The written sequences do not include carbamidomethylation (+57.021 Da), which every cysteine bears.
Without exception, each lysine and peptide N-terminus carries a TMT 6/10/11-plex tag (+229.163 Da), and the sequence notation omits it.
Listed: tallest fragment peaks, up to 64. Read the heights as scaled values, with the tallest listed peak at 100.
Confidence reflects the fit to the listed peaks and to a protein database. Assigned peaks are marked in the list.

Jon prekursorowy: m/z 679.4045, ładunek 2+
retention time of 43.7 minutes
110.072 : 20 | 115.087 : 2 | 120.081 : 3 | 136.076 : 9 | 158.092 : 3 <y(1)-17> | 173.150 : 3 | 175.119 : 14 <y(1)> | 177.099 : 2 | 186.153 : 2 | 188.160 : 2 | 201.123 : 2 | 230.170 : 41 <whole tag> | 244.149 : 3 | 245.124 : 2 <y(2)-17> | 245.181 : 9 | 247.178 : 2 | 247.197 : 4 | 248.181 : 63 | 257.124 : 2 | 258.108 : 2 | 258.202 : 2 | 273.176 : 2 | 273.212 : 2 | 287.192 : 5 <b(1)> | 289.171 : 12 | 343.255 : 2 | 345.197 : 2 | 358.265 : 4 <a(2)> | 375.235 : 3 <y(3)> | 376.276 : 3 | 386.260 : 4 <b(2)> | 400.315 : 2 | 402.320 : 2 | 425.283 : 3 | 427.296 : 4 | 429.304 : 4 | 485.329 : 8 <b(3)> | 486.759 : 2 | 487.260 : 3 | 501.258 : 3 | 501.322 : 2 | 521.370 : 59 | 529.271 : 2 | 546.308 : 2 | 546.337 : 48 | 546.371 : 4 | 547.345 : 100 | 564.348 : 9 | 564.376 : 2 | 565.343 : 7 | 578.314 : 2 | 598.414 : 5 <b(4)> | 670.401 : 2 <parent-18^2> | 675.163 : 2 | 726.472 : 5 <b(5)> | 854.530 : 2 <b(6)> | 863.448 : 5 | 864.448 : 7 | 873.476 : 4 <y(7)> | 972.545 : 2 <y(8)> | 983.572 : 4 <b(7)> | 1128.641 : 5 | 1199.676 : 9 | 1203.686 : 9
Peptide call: GVVLQQELSR 0.90
PTMs: only the fixed ones
Elemental formula: C56[13C]4H105N16[15N]O18
Explained intensity: 20%
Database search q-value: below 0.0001
Precursor neutral mass: 1356.794 Da
Stretches of unproven order: L8-S9

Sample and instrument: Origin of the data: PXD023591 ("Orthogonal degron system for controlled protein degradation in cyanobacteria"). The sample comes from Synechococcus elongatus PCC 7942 = FACHB-805. Experimental condition: strain: PCC 7942; method: TMT labelling, nanoLC-MS/MS Q Exactive HF-X, HCD DDA; mixed conditions: uninduced, 2 h induced, 4 h induced degron system (3 replicates each). Digestion was done with trypsin.